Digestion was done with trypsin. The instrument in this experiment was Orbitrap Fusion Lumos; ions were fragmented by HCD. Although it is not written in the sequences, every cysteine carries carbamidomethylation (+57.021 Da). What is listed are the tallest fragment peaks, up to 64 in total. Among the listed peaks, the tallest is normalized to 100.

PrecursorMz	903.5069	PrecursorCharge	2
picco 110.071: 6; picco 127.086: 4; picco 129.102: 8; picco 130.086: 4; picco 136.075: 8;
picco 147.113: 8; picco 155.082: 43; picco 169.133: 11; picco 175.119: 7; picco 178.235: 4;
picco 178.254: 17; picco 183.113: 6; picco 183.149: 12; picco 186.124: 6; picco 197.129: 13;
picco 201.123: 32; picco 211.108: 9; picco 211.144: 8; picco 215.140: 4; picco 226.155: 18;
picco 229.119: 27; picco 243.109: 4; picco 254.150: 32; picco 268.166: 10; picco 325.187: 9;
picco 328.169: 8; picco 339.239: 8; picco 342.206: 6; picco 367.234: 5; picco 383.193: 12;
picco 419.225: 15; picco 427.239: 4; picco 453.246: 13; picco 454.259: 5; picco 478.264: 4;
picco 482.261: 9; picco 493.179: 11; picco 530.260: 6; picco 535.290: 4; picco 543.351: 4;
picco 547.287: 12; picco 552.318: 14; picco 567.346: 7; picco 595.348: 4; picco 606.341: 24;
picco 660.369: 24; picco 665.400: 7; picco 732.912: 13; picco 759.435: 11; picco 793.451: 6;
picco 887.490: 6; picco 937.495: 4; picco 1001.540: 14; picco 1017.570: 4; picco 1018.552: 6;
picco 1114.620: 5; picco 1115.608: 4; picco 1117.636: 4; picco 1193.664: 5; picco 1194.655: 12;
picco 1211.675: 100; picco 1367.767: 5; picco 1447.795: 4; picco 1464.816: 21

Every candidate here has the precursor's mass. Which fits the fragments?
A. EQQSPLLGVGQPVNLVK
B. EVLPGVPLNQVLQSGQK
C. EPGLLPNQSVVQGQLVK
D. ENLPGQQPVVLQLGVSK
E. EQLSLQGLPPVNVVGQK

Best fit: B
Matched b and y ions per candidate: 1 for A, 16 for B, 1 for C, 1 for D and 1 for E.

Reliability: 0.99
Fragment matches: 147.113 y1, 419.225 y4, 547.287 y5, 660.369 y6, 759.435 y7, 887.490 y8, 1001.540 y9, 1114.620 y10, 1211.675 y11, 606.341 y11++, 1367.767 y13, 1464.816 y14, 732.912 y14++, 229.119 b2, 342.206 b3, 595.348 b6, 129.102 y1-H2O, 130.086 y1-NH3, 530.260 y5-NH3, 1193.664 y11-H2O, 1194.655 y11-NH3, 1447.795 y14-NH3, 211.108 b2-H2O, 478.264 b5-H2O, 201.123 a2, 127.086 int(PG-CO), 155.082 int(PG), 169.133 int(VP-CO), 183.149 int(LP-CO), 197.129 int(VP), 211.144 int(LP), 243.109 int(NQ), 254.150 int(PGV), 268.166 int(LPG), 325.187 int(PLN), 367.234 int(VLPG), 453.246 int(PLNQ), 552.318 int(PLNQV), 665.400 int(PLNQVL)